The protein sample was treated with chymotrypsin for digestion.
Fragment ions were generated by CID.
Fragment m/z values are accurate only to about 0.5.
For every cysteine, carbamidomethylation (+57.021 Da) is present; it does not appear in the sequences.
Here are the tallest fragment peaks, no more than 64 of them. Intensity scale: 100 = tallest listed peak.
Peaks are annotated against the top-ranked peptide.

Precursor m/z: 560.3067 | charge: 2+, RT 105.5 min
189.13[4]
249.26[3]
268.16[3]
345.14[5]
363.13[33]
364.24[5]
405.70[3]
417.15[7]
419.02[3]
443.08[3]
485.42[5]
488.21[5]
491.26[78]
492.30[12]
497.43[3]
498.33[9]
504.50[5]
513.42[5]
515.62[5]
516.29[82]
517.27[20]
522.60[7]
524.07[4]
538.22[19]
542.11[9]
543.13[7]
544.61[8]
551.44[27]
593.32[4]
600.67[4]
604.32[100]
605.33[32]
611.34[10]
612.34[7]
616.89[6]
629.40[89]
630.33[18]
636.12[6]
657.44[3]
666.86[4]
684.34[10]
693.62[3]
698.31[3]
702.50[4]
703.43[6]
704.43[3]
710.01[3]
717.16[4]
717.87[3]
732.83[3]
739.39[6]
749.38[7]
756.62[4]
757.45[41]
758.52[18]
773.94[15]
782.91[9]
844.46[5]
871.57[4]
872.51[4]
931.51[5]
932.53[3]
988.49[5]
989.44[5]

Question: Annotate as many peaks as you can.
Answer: 189.13 (y(2) +GL) | 363.13 (y(4) +SS) | 491.26 (y(5) +Q) | 604.32 (y(6) +L) | 703.43 (y(7) +V) | 871.57 (y(9) +PA) | 249.26 (b(2) +TF) | 417.15 (b(4) +PA) | 516.29 (b(5) +V) | 629.40 (b(6) +L) | 757.45 (b(7) +Q) | 844.46 (b(8) +S) | 931.51 (b(9) +S) | 988.49 (b(10) +G) | 345.14 (y(4)-H2O) | 498.33 (b(5)-H2O) | 611.34 (b(6)-H2O) | 739.39 (b(7)-H2O) | 551.44 (precursor-H2O++) | 364.24 (y(4) isotope) | 492.30 (y(5) isotope) | 517.27 (b(5) isotope) | 605.33 (y(6) isotope) | 630.33 (b(6) isotope) | 704.43 (y(7) isotope) | 758.52 (b(7) isotope) | 932.53 (b(9) isotope)

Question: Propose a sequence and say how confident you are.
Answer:
* TFPAVLQSSGL, probability 0.99

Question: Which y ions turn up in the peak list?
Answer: y2, y4, y5, y6, y7 and y9.